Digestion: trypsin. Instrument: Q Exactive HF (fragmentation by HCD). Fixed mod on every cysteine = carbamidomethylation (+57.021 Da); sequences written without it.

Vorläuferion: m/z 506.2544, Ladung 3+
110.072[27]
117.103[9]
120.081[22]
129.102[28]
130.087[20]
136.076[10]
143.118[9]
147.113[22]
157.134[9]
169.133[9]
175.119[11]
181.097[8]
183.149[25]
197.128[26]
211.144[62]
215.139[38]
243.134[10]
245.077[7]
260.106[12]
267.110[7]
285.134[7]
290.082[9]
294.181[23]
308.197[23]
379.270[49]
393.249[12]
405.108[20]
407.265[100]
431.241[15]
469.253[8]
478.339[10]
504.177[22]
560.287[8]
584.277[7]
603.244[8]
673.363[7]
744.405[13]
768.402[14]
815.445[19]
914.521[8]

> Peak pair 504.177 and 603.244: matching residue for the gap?
That is a gap of 99.067, so it matches valine (V) (residue mass 99.068).

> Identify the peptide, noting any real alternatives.
#1 VCEDVVAALEHFK (confidence 0.99)

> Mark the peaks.
147.113 y1 +K; 294.181 y2 +F; 431.241 y3 +H; 560.287 y4 +E; 673.363 y5 +L; 744.405 y6 +A; 815.445 y7 +A; 914.521 y8 +V; 260.106 b2 +VC; 504.177 b4 +ED; 603.244 b5 +V; 129.102 y1-H2O; 130.087 y1-NH3; 405.108 int. CED; 110.072 immonium H; 120.081 immonium F

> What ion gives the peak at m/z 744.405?
Identity of m/z 744.405: y6 - the last 6 residues (ALEHFK), charge 1+.

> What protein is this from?
Cysteine--tRNA ligase, cytoplasmic (cars-1, O76618, Caenorhabditis elegans), residues 282 to 294.

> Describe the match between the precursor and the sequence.
We calculate m/z 506.2537, so the error is +1.5 ppm.

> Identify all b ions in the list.
b2, b4 and b5.